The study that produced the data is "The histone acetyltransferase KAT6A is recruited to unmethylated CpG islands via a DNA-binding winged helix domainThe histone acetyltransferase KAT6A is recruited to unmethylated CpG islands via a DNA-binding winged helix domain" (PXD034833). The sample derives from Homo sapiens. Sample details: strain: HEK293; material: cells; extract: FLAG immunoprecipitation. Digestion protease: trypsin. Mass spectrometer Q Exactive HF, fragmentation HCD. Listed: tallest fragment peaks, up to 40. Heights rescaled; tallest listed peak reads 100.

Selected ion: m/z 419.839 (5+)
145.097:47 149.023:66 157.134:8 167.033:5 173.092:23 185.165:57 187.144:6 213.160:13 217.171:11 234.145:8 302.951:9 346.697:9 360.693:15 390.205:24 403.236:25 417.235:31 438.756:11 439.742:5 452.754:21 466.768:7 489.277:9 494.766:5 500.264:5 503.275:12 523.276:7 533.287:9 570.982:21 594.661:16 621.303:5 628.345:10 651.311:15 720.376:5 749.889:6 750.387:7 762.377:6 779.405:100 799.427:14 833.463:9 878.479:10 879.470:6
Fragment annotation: y(2)+ +SK 234.145; y(6)+ 779.405; y(6)++ 390.205; y(7)+ +V 878.479; y(7)++ 439.742; y(12)++ 749.889; y(12)+++ 500.264; y(13)++ +V 799.427; y(13)+++ 533.287; y(14)+++ +L 570.982; y(15)+++ +A 594.661; y(16)+++ +T 628.345; b(2)+ +VI 213.160; y(3)-H2O++ 173.092; y(6)-NH3+ 762.377; a(2)+ 185.165; y(12)++ isotope 750.387
Leading candidate: VITALVERTPHVPYRESK
Confidence in the match: 0.90
Formula: C94H155N27O27 | Calculated mass: 2094.1586 Da | Cleavages seen: 8 of 17 | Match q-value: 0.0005 | Precursor neutral mass: 2094.159 Da | Order not fixed by the main ion series: V1-I2, E7-H11, P13-E16, S17-K18